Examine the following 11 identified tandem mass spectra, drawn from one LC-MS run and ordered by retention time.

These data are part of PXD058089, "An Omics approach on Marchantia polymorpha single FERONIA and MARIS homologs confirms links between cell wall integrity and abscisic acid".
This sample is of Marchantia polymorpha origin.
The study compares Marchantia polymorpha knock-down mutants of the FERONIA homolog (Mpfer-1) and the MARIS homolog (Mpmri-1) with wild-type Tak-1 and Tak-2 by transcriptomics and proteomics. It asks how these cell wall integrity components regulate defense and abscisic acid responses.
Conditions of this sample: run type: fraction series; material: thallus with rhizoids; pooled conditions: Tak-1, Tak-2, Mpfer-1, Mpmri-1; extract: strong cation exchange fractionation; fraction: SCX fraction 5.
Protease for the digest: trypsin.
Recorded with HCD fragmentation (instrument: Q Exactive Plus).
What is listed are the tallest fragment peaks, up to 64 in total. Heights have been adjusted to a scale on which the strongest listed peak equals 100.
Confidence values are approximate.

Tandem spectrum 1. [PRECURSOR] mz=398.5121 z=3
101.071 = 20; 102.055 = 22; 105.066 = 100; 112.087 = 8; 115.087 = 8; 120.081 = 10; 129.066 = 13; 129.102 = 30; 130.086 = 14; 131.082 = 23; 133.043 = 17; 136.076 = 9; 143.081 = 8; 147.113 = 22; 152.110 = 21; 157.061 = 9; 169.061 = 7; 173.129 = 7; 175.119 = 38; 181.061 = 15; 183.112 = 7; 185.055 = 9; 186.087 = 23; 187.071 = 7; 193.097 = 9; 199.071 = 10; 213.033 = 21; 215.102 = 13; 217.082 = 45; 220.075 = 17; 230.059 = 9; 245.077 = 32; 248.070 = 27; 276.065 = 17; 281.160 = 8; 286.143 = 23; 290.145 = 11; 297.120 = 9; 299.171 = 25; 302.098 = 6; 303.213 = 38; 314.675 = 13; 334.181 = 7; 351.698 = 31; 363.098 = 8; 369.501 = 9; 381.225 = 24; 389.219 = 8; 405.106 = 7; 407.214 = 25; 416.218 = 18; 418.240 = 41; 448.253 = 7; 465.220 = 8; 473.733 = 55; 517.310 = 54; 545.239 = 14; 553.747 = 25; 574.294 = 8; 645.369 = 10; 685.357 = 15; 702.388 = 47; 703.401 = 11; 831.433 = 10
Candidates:
* SC(cam)DEGQVDRK (confidence 99%)
Protein: Uncharacterized protein (AXG93_1865s1070, A0A176WG96)
Stretches of unproven order: none
Annotated peaks:
m/z 101.071: immonium Q
m/z 102.055: immonium E
m/z 112.087: immonium R-NH3
m/z 129.102: y1-H2O
m/z 130.086: y1-NH3
m/z 133.043: immonium C(cam)
m/z 147.113: y1
m/z 152.110: y2++
m/z 169.061: internal EG-H2O
m/z 186.087: internal GQ
m/z 187.071: internal EG
m/z 215.102: internal VD
m/z 217.082: internal DE-CO
m/z 220.075: a2
m/z 230.059: b2-H2O
m/z 245.077: internal DE
m/z 248.070: b2
m/z 276.065: internal C(cam)D
m/z 302.098: internal DEG
m/z 303.213: y2
m/z 314.675: y5-NH3++
m/z 351.698: y6++
m/z 363.098: b3
m/z 369.501: y9+++
m/z 405.106: internal C(cam)DE
m/z 407.214: y7-H2O++
m/z 416.218: y7++
m/z 418.240: y3
m/z 465.220: y8-NH3++
m/z 473.733: y8++
m/z 517.310: y4
m/z 545.239: y9-NH3++
m/z 553.747: y9++
m/z 645.369: y5
m/z 685.357: y6-NH3
m/z 702.388: y6
m/z 831.433: y7

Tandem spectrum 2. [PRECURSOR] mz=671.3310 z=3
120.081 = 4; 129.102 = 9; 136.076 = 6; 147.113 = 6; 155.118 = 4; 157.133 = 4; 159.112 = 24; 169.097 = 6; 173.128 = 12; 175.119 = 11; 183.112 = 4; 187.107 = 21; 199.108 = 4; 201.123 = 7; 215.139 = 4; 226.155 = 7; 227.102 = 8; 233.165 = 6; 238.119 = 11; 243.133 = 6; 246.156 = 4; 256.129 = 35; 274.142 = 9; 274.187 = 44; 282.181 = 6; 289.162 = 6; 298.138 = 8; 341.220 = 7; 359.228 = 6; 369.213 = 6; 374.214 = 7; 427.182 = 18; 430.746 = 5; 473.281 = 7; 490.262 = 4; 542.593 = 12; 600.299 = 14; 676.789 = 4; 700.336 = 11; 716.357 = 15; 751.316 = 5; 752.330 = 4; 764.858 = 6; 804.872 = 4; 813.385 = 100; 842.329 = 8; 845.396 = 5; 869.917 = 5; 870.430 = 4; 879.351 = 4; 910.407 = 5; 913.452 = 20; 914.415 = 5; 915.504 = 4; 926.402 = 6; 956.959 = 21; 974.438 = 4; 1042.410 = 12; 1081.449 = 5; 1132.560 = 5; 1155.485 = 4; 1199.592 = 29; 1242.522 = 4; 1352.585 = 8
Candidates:
* VSSLPEAEPKEEPETDVR (confidence 99%)
Protein: AIG1-type G domain-containing protein (AXG93_3296s1110, A0A176WM66)
Stretches of unproven order: L4-P5, A7-E8, P9-K10, P13-E14, T15-D16
Annotated peaks:
m/z 159.112: a2
m/z 169.097: b2-H2O
m/z 173.128: internal SL-CO
m/z 175.119: y1
m/z 183.112: internal SL-H2O
m/z 187.107: b2
m/z 199.108: internal PE-CO
m/z 201.123: internal SL
m/z 226.155: internal PK
m/z 227.102: internal PE
m/z 256.129: b3-H2O
m/z 274.142: b3
m/z 274.187: y2
m/z 298.138: internal PEA
m/z 369.213: b4-H2O
m/z 427.182: internal PEAE
m/z 490.262: y4
m/z 600.299: y10++
m/z 700.336: y12++
m/z 716.357: y6
m/z 764.858: y13++
m/z 804.872: y14-NH3++
m/z 845.396: y7
m/z 913.452: y16++
m/z 956.959: y17++
m/z 974.438: y8
m/z 1199.592: y10

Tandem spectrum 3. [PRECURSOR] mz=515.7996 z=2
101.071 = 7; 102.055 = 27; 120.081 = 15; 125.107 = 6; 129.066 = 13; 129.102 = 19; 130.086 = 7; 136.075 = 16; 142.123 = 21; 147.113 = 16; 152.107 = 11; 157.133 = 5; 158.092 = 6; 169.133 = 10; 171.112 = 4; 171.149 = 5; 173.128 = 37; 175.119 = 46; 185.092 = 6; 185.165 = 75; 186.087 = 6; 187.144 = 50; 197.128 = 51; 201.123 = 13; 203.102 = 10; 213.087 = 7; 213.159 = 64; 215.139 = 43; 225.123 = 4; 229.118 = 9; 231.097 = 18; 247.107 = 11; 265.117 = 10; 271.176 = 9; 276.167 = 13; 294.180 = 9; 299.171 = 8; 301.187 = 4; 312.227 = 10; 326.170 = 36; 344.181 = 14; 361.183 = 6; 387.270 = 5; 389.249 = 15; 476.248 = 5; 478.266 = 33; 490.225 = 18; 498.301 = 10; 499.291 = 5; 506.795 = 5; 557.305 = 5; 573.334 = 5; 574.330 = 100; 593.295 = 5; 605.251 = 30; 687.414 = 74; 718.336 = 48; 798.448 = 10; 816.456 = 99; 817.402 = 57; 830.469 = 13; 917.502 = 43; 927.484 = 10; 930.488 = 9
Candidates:
* LTELGQLTR (confidence 99%)
Stretches of unproven order: G5-Q6
Annotated peaks:
m/z 101.071: immonium Q
m/z 102.055: immonium E
m/z 158.092: y1-NH3
m/z 171.112: internal LG
m/z 175.119: y1
m/z 186.087: internal GQ
m/z 187.144: a2
m/z 197.128: b2-H2O
m/z 203.102: internal TE-CO
m/z 213.087: internal TE-H2O
m/z 215.139: b2
m/z 231.097: internal TE
m/z 276.167: y2
m/z 299.171: internal LGQ
m/z 326.170: b3-H2O
m/z 344.181: b3
m/z 389.249: y3
m/z 506.795: prec-H2O++
m/z 557.305: y5-NH3
m/z 574.330: y5
m/z 687.414: y6
m/z 798.448: y7-H2O
m/z 816.456: y7
m/z 917.502: y8

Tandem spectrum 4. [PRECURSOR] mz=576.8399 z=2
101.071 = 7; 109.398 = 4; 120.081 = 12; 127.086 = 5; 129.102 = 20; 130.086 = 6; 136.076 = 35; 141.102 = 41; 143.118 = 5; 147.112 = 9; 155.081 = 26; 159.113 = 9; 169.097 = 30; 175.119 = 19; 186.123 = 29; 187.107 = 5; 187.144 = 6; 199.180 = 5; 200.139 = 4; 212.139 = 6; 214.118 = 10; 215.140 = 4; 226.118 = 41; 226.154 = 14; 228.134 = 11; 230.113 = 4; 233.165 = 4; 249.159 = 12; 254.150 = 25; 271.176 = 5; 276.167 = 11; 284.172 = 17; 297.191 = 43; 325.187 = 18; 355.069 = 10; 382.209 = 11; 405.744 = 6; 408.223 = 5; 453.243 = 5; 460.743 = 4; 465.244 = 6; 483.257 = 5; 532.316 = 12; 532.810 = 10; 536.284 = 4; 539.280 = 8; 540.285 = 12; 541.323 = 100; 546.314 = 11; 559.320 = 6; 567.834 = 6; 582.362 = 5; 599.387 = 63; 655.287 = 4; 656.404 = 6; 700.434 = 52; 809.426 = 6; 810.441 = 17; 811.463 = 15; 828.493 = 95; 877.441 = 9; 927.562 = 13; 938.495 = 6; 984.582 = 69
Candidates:
* APGVQTPLITR (confidence 99%)
Stretches of unproven order: P7-I9
Annotated peaks:
m/z 101.071: immonium Q
m/z 127.086: internal PG-CO
m/z 141.102: a2
m/z 155.081: internal PG
m/z 169.097: b2
m/z 175.119: y1
m/z 187.144: internal IT-CO
m/z 200.139: internal VQ-CO
m/z 215.140: internal IT
m/z 226.118: b3
m/z 228.134: internal VQ
m/z 230.113: internal QT
m/z 254.150: internal PGV
m/z 276.167: y2
m/z 297.191: a4
m/z 325.187: b4
m/z 382.209: internal PGVQ
m/z 405.744: y7-H2O++
m/z 453.243: b5
m/z 483.257: internal PGVQT
m/z 532.316: y10-H2O++
m/z 532.810: y10-NH3++
m/z 536.284: b6-H2O
m/z 541.323: y10++
m/z 567.834: prec-H2O++
m/z 582.362: y5-NH3
m/z 599.387: y5
m/z 700.434: y6
m/z 811.463: y7-NH3
m/z 828.493: y7
m/z 927.562: y8
m/z 984.582: y9

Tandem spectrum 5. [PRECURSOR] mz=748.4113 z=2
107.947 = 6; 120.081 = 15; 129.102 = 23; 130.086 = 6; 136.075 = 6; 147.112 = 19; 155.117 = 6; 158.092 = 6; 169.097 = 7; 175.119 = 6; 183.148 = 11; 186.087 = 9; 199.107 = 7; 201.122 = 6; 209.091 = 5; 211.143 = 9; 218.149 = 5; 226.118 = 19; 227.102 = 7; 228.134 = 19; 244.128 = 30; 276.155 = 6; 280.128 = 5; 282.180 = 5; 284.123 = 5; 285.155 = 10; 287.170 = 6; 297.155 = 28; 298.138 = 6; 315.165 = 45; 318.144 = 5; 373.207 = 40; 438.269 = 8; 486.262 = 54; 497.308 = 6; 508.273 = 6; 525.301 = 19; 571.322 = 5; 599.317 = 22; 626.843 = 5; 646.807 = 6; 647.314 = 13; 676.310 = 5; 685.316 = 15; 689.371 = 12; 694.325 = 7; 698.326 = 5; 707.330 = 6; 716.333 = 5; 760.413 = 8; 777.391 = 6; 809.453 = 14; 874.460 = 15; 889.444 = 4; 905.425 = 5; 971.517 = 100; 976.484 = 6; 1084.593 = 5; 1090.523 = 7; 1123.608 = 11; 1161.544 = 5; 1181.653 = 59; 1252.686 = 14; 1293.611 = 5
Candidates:
* DKAPLPPGSFIPEK (confidence 99%)
Protein: Ribonuclease (AXG93_1027s1120, A0A176W327)
Stretches of unproven order: D1-K2, P7-I11
Annotated peaks:
m/z 120.081: immonium F
m/z 129.102: y1-H2O
m/z 130.086: y1-NH3
m/z 147.112: y1
m/z 169.097: internal AP
m/z 183.148: internal PL-CO
m/z 211.143: internal PL
m/z 226.118: b2-H2O
m/z 227.102: b2-NH3
m/z 244.128: b2
m/z 276.155: y2
m/z 282.180: internal APL
m/z 287.170: a3
m/z 297.155: b3-H2O
m/z 298.138: b3-NH3
m/z 315.165: b3
m/z 373.207: y3
m/z 486.262: y9++
m/z 497.308: a5
m/z 508.273: b5-NH3
m/z 525.301: b5
m/z 599.317: internal PPGSFI
m/z 626.843: y12++
m/z 874.460: y8
m/z 971.517: y9
m/z 1084.593: y10
m/z 1123.608: b11
m/z 1181.653: y11
m/z 1252.686: y12

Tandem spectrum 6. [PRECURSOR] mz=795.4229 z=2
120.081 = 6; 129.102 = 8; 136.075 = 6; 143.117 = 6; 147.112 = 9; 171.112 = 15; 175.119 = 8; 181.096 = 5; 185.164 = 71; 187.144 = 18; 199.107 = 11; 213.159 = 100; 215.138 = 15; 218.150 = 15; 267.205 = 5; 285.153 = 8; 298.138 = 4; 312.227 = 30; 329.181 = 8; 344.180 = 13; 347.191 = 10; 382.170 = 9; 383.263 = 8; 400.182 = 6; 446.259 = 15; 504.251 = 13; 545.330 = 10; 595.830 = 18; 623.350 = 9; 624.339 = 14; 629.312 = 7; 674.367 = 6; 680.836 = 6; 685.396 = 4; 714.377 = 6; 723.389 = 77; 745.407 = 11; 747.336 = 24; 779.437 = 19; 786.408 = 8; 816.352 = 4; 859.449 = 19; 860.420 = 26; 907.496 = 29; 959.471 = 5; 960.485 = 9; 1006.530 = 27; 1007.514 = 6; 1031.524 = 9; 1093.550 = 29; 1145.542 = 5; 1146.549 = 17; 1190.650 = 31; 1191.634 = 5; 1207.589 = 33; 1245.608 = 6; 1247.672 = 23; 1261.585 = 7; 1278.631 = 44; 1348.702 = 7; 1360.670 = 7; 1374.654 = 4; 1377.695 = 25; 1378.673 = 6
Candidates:
* GSPTGPSVQGVYALTR (confidence 90%)
Protein: phosphoglycerate mutase (2,3-diphosphoglycerate-dependent) (AXG93_4170s1030, A0A176VMV5)
Stretches of unproven order: G1-S2, P3-T4, P6-V8, G10-V11, Y12-T15
Annotated peaks:
m/z 136.075: immonium Y
m/z 175.119: y1
m/z 285.153: internal VQG
m/z 382.170: b5-H2O
m/z 400.182: b5
m/z 595.830: y11++
m/z 623.350: y5
m/z 624.339: y12++
m/z 714.377: y14-H2O++
m/z 723.389: y14++
m/z 779.437: y7
m/z 786.408: prec-H2O++
m/z 907.496: y8
m/z 1190.650: y11
m/z 1247.672: y12
Likely also present: VIVANSFNAEVVEAK, charge 2, m/z 795.43; its peaks: y1 147.112, b2 213.159, y2 218.150, b3 312.227, y3 347.191, b4 383.263, y4 446.259, y5 545.330, y6 674.367, y7 745.407, y8 859.449, y10 1093.550, y11 1207.589, y12 1278.631, y13 1377.695

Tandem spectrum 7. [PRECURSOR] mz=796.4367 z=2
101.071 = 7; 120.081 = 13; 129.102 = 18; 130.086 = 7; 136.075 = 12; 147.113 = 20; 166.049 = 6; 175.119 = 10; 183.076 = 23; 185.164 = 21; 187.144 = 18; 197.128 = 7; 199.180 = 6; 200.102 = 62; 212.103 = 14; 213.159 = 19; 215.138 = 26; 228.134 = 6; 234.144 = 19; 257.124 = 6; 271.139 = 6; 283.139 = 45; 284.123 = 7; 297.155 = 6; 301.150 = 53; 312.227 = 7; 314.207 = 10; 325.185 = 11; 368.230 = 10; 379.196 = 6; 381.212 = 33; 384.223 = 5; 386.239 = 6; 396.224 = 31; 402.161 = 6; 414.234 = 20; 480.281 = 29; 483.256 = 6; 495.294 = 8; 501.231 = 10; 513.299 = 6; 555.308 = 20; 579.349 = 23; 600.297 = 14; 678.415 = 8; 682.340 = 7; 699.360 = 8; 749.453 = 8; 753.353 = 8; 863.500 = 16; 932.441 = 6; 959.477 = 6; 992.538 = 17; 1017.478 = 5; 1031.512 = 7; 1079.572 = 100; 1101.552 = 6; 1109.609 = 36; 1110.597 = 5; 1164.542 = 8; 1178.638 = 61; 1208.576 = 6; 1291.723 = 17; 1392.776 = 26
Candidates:
* AQTLVSENAVVVFSK (confidence 99%)
Protein: Glutaredoxin domain-containing protein (Mp_5g00480, A0AAF6BDG7)
Stretches of unproven order: A1-Q2
Annotated peaks:
m/z 101.071: immonium Q
m/z 120.081: immonium F
m/z 129.102: y1-H2O
m/z 130.086: y1-NH3
m/z 147.113: y1
m/z 183.076: b2-NH3
m/z 185.164: internal LV-CO
m/z 187.144: internal TL-CO
m/z 197.128: internal TL-H2O
m/z 200.102: b2
m/z 213.159: internal LV
m/z 215.138: internal TL
m/z 234.144: y2
m/z 283.139: b3-H2O
m/z 284.123: b3-NH3
m/z 301.150: b3
m/z 314.207: internal TLV
m/z 381.212: y3
m/z 384.223: internal NAVV
m/z 386.239: a4
m/z 396.224: b4-H2O
m/z 402.161: internal SENA
m/z 414.234: b4
m/z 480.281: y4
m/z 495.294: b5-H2O
m/z 513.299: b5
m/z 579.349: y5
m/z 678.415: y6
m/z 749.453: y7
m/z 863.500: y8
m/z 992.538: y9
m/z 1079.572: y10
m/z 1178.638: y11
m/z 1291.723: y12
m/z 1392.776: y13

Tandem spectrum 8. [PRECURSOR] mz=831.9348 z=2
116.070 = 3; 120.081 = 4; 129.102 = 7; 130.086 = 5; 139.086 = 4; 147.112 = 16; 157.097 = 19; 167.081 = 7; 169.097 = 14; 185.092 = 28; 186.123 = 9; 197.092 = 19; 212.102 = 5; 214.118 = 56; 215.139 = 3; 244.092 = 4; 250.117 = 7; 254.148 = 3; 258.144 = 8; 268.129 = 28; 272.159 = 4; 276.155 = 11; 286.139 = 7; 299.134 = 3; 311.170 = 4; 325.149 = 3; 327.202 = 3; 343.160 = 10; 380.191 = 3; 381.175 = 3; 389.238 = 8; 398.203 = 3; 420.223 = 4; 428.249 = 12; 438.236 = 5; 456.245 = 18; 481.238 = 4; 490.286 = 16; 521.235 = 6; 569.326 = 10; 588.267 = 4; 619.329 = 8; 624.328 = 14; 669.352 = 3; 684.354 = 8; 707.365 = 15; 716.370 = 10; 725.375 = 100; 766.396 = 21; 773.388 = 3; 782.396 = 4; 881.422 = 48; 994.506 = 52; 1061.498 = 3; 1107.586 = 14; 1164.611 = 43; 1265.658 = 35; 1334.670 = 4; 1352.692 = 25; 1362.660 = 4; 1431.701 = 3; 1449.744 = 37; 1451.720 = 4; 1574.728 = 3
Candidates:
* VNPSTGLIDFETLEK (confidence 99%)
Protein: Serine hydroxymethyltransferase (AXG93_1962s1250, A0A176WDF2)
Stretches of unproven order: none
Annotated peaks:
m/z 120.081: immonium F
m/z 129.102: y1-H2O
m/z 130.086: y1-NH3
m/z 147.112: y1
m/z 157.097: internal PS-CO
m/z 167.081: internal PS-H2O
m/z 185.092: internal PS
m/z 186.123: a2
m/z 197.092: b2-NH3
m/z 212.102: internal NP
m/z 214.118: b2
m/z 215.139: internal TL
m/z 254.148: internal TGL-H2O
m/z 258.144: y2-H2O
m/z 268.129: internal PST-H2O
m/z 272.159: internal TGL
m/z 276.155: y2
m/z 286.139: internal PST
m/z 299.134: internal NPS
m/z 311.170: b3
m/z 343.160: internal PSTG
m/z 380.191: b4-H2O
m/z 381.175: b4-NH3
m/z 389.238: y3
m/z 398.203: b4
m/z 456.245: internal PSTGL
m/z 481.238: b5-H2O
m/z 490.286: y4
m/z 569.326: internal PSTGLI
m/z 619.329: y5
m/z 624.328: y11-H2O++
m/z 669.352: b7
m/z 716.370: y13-H2O++
m/z 725.375: y13++
m/z 766.396: y6
m/z 773.388: y14-H2O++
m/z 782.396: y14++
m/z 881.422: y7
m/z 994.506: y8
m/z 1107.586: y9
m/z 1164.611: y10
m/z 1265.658: y11
m/z 1334.670: y12-H2O
m/z 1352.692: y12
m/z 1449.744: y13

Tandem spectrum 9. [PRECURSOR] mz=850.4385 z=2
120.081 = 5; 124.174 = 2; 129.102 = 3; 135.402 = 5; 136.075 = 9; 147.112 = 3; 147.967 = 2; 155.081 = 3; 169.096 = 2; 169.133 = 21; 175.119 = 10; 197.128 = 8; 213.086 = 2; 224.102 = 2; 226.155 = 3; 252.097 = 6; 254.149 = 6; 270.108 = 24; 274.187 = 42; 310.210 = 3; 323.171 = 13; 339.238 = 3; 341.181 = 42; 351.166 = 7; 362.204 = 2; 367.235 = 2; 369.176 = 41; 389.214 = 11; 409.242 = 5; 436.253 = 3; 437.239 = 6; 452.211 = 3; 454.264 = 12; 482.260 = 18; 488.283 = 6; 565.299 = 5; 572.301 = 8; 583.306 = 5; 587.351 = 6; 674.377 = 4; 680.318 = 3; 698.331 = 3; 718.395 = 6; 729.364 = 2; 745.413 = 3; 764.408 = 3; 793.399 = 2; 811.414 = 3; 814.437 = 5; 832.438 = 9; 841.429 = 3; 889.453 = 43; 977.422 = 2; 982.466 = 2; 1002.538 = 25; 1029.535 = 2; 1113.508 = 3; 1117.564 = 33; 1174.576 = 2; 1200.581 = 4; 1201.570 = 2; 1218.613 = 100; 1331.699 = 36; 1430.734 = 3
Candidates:
* DGPVITDLGNMVVDVR (confidence 99%)
Protein: ribose-5-phosphate isomerase (AXG93_4332s1150, A0A176W2D7)
Stretches of unproven order: D1-G2
Annotated peaks:
m/z 155.081: internal GP
m/z 169.133: internal PV-CO
m/z 175.119: y1
m/z 197.128: internal PV
m/z 252.097: b3-H2O
m/z 254.149: internal GPV
m/z 270.108: b3
m/z 274.187: y2
m/z 310.210: internal PVI
m/z 341.181: a4
m/z 351.166: b4-H2O
m/z 367.235: internal GPVI
m/z 369.176: b4
m/z 389.214: y3
m/z 454.264: a5
m/z 482.260: b5
m/z 488.283: y4
m/z 565.299: b6-H2O
m/z 583.306: b6
m/z 587.351: y5
m/z 680.318: b7-H2O
m/z 698.331: b7
m/z 718.395: y6
m/z 764.408: y14++
m/z 811.414: b8
m/z 832.438: y7
m/z 841.429: prec-H2O++
m/z 889.453: y8
m/z 1002.538: y9
m/z 1117.564: y10
m/z 1218.613: y11
m/z 1331.699: y12

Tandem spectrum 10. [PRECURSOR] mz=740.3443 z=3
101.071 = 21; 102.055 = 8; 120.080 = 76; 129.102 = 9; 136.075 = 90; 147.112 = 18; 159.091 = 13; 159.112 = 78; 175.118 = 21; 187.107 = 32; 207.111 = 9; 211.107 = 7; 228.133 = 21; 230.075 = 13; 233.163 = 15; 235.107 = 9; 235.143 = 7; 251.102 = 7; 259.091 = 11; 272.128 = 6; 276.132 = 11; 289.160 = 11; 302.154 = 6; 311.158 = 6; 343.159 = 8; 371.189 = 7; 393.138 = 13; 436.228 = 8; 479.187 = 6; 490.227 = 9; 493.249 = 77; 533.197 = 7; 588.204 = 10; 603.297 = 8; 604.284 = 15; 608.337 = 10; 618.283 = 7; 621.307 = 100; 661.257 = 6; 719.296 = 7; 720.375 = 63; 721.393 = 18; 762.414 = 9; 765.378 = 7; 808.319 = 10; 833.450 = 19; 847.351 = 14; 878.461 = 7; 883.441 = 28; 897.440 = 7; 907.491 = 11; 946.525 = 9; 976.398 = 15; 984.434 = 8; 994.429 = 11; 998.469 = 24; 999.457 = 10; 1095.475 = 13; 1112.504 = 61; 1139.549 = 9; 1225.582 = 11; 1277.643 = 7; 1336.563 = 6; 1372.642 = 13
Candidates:
* SVDGSC(cam)IQFINDYVQGFNR (confidence 99%)
Stretches of unproven order: S1-V2, D3-I7
Annotated peaks:
m/z 101.071: immonium Q
m/z 120.080: immonium F
m/z 136.075: immonium Y
m/z 159.112: a2
m/z 175.118: y1
m/z 187.107: b2
m/z 228.133: internal IN
m/z 230.075: internal ND
m/z 276.132: internal QF
m/z 289.160: y2
m/z 311.158: y5++
m/z 343.159: internal IND
m/z 393.138: internal NDY
m/z 436.228: y3
m/z 490.227: internal FIND
m/z 493.249: y4
m/z 588.204: b6-H2O
m/z 604.284: y5-NH3
m/z 621.307: y5
m/z 719.296: b7
m/z 720.375: y6
m/z 847.351: b8
m/z 883.441: y7
m/z 976.398: b9-H2O
m/z 994.429: b9
m/z 998.469: y8
m/z 1095.475: y9-NH3
m/z 1112.504: y9
m/z 1225.582: y10
m/z 1336.563: b12
m/z 1372.642: y11

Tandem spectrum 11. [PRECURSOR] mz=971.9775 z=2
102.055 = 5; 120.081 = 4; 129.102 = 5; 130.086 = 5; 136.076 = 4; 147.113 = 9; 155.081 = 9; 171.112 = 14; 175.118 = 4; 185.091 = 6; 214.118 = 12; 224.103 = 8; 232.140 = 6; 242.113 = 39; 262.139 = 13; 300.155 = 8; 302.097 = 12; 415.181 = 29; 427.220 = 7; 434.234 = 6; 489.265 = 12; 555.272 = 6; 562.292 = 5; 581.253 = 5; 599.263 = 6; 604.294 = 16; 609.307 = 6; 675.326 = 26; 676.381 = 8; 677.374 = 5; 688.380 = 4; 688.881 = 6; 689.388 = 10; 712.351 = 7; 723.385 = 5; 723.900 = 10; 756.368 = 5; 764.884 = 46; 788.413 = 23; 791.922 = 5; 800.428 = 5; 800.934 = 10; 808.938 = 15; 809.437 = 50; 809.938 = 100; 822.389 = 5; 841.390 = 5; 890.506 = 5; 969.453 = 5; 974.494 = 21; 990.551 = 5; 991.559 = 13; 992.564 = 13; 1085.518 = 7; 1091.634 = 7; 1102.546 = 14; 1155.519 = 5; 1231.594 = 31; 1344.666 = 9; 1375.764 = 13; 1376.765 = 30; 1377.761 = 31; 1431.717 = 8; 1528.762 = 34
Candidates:
* IGEDPSLEQWLADNLDK (confidence 99%)
Stretches of unproven order: I1-G2, N14-L15
Annotated peaks:
m/z 102.055: immonium E
m/z 129.102: y1-H2O
m/z 130.086: y1-NH3
m/z 147.113: y1
m/z 171.112: b2
m/z 185.091: internal PS
m/z 262.139: y2
m/z 300.155: b3
m/z 302.097: internal GED
m/z 415.181: b4
m/z 427.220: internal PSLE
m/z 489.265: y4
m/z 555.272: internal PSLEQ
m/z 581.253: b6-H2O
m/z 599.263: b6
m/z 604.294: y5
m/z 675.326: y6
m/z 712.351: b7
m/z 756.368: y13-NH3++
m/z 764.884: y13++
m/z 788.413: y7
m/z 822.389: y14++
m/z 841.390: b8
m/z 969.453: b9
m/z 974.494: y8
m/z 1085.518: y9-NH3
m/z 1102.546: y9
m/z 1155.519: b10
m/z 1231.594: y10
m/z 1344.666: y11
m/z 1431.717: y12
m/z 1528.762: y13